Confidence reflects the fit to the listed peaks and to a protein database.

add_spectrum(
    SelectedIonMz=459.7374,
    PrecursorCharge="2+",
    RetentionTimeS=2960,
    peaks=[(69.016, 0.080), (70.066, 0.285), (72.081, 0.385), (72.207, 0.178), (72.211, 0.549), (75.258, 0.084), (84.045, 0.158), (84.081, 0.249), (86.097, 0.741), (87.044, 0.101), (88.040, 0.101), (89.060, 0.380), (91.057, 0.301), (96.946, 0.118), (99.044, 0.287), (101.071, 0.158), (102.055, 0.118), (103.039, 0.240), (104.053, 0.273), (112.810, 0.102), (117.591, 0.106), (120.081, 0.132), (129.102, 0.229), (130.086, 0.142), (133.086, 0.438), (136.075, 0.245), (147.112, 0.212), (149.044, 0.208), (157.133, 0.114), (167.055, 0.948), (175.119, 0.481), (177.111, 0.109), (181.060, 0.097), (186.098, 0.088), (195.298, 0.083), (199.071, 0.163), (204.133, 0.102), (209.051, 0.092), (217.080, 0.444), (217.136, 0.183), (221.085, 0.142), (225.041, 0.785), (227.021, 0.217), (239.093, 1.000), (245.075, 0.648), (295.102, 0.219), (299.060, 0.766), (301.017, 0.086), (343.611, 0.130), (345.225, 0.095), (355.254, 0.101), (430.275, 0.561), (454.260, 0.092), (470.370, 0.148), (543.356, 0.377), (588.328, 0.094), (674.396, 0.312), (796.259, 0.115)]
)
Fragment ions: y1 175.119, y4 430.275, y5 543.356, y6 674.396, b2 245.075, a1 88.040, a2 217.080, immonium E-H2O 84.045, immonium L/I 86.097, immonium E 102.055, immonium M 104.053
Best match: DEMLAALR (highly likely, 95%)
Explained intensity: 27% | Protein: Putative Peptidase M16 (NITMOv2_4602, A0A0K2GJE6) | Residues: 252-259 | Observed mass: 917.460 Da | Order not fixed by the main ion series: D1-E2, A5-L7

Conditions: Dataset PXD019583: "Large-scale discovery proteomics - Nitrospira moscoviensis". Sample source (organism): Nitrospira moscoviensis. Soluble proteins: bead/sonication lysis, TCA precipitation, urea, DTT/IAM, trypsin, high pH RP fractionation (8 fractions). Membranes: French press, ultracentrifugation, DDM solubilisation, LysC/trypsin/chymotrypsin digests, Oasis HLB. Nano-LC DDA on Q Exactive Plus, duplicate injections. Proteolysis: trypsin.